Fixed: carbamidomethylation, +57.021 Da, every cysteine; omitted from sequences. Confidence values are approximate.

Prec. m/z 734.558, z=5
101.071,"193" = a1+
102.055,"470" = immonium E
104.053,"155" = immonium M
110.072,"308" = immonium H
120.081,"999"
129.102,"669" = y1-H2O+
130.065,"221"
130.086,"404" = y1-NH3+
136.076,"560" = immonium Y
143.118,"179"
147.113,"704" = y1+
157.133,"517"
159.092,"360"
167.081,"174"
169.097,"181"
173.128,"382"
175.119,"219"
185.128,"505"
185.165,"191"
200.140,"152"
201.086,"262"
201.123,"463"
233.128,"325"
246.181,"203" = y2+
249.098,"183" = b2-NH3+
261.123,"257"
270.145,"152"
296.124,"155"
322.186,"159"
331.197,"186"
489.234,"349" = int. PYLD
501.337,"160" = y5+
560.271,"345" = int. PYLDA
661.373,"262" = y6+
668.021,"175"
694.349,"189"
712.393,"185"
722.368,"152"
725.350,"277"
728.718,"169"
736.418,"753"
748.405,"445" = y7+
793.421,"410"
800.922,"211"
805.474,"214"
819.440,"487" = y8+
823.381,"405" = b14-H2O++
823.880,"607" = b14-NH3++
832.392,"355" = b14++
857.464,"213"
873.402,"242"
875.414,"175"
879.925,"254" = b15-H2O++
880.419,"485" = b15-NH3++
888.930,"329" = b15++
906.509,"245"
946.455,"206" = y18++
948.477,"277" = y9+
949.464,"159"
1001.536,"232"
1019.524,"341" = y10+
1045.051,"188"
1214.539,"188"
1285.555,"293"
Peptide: QHNDECKHLLSLMGIPYLDAPSEAEASCAALVK selected as M+1 90%
Chemical formula: C157H251N43O52S3; Calculated mass: 3666.7480 Da; Share of listed intensity explained: 46%; Cleavages seen: 10 of 32; Protein match: Flap endonuclease 1 (FEN1, P39748); Location: 136-168; Observed mass: 3667.754 Da (M+1 peak); Residues whose order the peaks leave open: Q1-G14, P16-E23, A29-L31

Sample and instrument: Sampled organism(s): Homo sapiens. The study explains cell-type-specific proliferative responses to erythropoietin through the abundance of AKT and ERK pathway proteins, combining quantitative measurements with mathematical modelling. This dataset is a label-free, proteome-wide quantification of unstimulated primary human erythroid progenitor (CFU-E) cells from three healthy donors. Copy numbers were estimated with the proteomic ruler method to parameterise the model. CD34+ peripheral blood cells expanded and differentiated to CFU-E, growth-factor deprived, lysed in RIPA buffer; whole-cell lysate digested, fractionated, label-free LC-MS/MS on Q Exactive; proteomic ruler copy numbers. Sample conditions: strain: primary erythroid progenitor (CFU-E) cells; material: whole cell lysate; clinical group: healthy donor; treatment: unstimulated, growth factor deprived; method: label-free LC-MS/MS, Q Exactive. Digestion of the proteins employed trypsin. Fragmentation was carried out by HCD.